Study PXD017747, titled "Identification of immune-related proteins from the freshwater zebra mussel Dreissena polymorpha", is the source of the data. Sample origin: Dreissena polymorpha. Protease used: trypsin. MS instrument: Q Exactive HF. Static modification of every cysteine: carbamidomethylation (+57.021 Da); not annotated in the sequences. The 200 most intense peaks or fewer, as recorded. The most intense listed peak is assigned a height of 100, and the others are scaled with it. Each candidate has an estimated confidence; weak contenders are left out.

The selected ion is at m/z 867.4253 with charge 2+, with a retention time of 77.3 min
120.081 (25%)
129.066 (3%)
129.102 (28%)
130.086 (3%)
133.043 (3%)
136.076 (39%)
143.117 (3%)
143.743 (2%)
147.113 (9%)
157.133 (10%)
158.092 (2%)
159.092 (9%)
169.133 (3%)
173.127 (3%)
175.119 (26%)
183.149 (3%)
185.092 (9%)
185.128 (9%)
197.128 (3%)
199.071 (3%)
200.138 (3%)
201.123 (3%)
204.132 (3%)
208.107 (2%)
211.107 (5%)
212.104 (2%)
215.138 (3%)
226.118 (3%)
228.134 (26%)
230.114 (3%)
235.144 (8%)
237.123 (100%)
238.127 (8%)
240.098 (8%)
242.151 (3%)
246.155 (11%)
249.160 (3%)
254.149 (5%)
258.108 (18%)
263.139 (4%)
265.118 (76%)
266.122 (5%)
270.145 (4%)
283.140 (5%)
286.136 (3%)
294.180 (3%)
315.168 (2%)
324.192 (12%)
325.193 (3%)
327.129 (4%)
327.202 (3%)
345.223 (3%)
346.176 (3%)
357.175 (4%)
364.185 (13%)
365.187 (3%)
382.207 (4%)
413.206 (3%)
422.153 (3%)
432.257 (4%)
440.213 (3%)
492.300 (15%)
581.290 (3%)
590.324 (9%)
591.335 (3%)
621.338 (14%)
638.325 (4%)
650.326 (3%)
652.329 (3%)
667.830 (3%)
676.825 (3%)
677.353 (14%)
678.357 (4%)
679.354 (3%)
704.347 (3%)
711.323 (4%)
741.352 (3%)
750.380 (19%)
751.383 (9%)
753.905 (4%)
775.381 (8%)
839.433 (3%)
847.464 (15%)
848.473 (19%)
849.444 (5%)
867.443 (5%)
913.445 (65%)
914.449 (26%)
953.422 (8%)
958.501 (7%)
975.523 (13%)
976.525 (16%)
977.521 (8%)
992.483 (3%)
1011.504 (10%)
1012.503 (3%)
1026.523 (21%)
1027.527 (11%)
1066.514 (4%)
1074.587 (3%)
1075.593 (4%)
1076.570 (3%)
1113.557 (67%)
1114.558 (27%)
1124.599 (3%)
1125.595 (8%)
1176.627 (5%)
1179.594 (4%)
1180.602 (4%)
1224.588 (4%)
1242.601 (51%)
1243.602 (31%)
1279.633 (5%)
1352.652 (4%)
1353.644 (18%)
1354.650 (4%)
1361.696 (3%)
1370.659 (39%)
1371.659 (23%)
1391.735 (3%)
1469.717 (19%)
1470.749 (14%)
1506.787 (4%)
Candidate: TYVQESIYEEFVAR
Assignment confidence: very strong, 99%
Other contenders: n/a
PTMs: none
Cleavages seen: 12 of 13
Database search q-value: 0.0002
Precursor neutral mass: 1732.836 Da
Residues whose order the peaks leave open: T1-Y2
Marked peaks: 120.081 is immonium F, 136.076 is immonium Y, 158.092 is y1-NH3, 173.127 is internal SI-CO, 175.119 is y1, 200.138 is internal VQ-CO, 201.123 is internal SI, 228.134 is internal VQ, 230.114 is internal QE-CO, 235.144 is internal YV-CO, 237.123 is a2, 238.127 is a2 isotope, 240.098 is internal QE-H2O, 246.155 is y2, 258.108 is internal QE, 263.139 is internal YV, 265.118 is b2, 266.122 is b2 isotope, 345.223 is y3, 346.176 is b3-H2O, 357.175 is internal VQE, 364.185 is b3, 365.187 is b3 isotope, 422.153 is internal YEE, 492.300 is y4, 621.338 is y5, 676.825 is y11-H2O++, 750.380 is y6, 751.383 is y6 isotope, 913.445 is y7, 914.449 is y7 isotope, 1026.523 is y8, 1027.527 is y8 isotope, 1113.557 is y9, 1114.558 is y9 isotope, 1224.588 is y10-H2O, 1242.601 is y10, 1243.602 is y10 isotope, 1352.652 is y11-H2O, 1353.644 is y11-NH3, 1354.650 is y11-NH3 isotope, 1370.659 is y11, 1371.659 is y11 isotope, 1469.717 is y12
Looks chimeric with: LALGDNSPAVAGGLNATVQGISGTGSLR/3 at m/z 866.13, with 185.128 is b2, 432.257 is y4, 590.324 is y6, 677.353 is y7, 847.464 is y9, 975.523 is y10, 1074.587 is y11